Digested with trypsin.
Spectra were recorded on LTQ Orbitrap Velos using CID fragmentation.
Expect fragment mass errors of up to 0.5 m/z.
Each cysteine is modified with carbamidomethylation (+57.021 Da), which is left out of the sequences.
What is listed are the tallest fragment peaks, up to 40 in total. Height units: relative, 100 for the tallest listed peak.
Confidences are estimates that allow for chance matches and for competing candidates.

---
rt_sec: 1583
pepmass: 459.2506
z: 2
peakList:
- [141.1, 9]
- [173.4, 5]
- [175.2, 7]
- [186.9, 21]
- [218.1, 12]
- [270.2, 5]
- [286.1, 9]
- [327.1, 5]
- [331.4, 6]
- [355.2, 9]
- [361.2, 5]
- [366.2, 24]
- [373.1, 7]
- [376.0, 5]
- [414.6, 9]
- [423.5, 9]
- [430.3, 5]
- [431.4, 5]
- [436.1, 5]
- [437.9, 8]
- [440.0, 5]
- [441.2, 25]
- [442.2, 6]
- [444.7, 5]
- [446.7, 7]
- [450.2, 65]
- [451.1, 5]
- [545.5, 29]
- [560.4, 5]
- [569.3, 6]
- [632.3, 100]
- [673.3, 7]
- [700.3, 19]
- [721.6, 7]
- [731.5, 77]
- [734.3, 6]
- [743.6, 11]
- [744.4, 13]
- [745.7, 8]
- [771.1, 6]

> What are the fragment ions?
b2 at 186.9, y2 at 218.1, b3 at 286.1, b4-H2O at 355.2, y7^2+ at 366.2, b4 at 373.1, y4 at 430.3, parent-H2O^2+ at 450.2, b6-H2O at 569.3, y6 at 632.3, b7 at 700.3, y7 at 731.5

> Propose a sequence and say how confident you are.
ADVSDVIAK
Posterior probability: 99%

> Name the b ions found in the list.
b2, b3, b4 and b7.

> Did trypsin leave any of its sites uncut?
No.

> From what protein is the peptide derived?
Glutamate carboxypeptidase like protein (HYQ45_009008, A0A8I3ANP8), residues 292 to 300; the same sequence is also encoded elsewhere (other genes: 3).

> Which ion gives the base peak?
The peak at m/z 632.3 is the ion y6, which here means the last 6 residues (SDVIAK), charge 1+.